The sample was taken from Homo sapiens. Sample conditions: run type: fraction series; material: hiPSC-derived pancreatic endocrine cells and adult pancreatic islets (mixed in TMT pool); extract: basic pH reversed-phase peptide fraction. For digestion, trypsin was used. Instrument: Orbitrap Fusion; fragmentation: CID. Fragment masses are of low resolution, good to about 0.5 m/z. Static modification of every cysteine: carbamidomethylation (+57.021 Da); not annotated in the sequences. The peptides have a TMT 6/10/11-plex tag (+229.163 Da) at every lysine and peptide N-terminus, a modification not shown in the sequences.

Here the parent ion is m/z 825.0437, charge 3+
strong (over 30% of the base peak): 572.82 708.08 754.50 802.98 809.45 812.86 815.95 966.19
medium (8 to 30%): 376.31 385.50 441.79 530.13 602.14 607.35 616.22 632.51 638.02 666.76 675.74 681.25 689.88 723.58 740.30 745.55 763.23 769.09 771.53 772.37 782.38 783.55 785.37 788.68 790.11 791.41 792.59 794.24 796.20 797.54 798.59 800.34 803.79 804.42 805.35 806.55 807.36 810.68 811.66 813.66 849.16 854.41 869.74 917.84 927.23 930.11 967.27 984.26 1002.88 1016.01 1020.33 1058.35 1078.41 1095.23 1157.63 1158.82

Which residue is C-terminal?
R, that is, arginine.

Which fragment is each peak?
  441.79 b6(2+)
  572.82 b8(2+)
  616.22 b9(2+)
  689.88 b10(2+)
  740.30 y5
  754.50 b11(2+)
  769.09 b5
  796.20 y12(2+)
  802.98 b12(2+)
  917.84 b14(2+)
  966.19 y7
  967.27 y7 isotope
  1095.23 y8

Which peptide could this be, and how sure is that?
EGSEHLFDSFEPETYWDR
Match probability: 99%

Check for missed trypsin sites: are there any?
The peptide contains none.

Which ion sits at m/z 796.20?
m/z 796.20 represents y12(2+), namely the last 12 residues (FDSFEPETYWDR), charge 2+.